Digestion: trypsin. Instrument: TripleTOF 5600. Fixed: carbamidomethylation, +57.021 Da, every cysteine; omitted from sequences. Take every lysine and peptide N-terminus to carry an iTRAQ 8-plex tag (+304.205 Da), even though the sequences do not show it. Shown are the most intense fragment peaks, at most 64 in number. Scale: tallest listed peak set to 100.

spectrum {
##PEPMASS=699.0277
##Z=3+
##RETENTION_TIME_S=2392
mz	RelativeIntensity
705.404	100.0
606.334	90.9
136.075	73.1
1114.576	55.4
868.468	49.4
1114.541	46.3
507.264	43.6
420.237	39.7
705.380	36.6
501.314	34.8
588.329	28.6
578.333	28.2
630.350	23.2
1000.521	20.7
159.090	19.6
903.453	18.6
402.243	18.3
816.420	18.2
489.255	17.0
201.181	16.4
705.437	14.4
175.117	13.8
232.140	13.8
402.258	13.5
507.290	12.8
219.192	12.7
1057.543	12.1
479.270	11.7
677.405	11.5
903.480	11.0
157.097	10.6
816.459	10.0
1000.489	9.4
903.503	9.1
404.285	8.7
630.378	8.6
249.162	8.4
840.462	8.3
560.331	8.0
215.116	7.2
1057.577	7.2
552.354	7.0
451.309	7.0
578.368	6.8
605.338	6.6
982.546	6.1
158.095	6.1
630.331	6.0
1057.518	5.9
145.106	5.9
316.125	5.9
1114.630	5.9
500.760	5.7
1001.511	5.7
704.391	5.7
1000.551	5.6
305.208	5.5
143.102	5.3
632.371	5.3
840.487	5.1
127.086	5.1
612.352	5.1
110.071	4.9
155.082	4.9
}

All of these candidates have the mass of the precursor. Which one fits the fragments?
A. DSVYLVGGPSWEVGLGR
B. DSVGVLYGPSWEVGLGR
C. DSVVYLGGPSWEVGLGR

Candidate C. b and y ions matched to peaks: 13 for A, 12 for B and 15 for C.

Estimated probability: 0.99
Marked peaks:
- 175.117: y1
- 232.140: y2
- 402.243: y4
- 501.314: y5
- 630.350: y6
- 816.420: y7
- 903.480: y8
- 1000.521: y9
- 500.760: y9++
- 1057.543: y10
- 1114.576: y11
- 420.237: b1
- 507.264: b2
- 606.334: b3
- 705.404: b4
- 868.468: b5
- 158.095: y1-NH3
- 215.116: y2-NH3
- 612.352: y6-H2O
- 489.255: b2-H2O
- 588.329: b3-H2O
- 479.270: a2
- 578.333: a3
- 677.405: a4
- 127.086: internal GP-CO
- 155.082: internal GP
- 157.097: internal VG
- 316.125: internal WE
- 136.075: immonium Y
- 159.090: immonium W
- 305.208: intact tag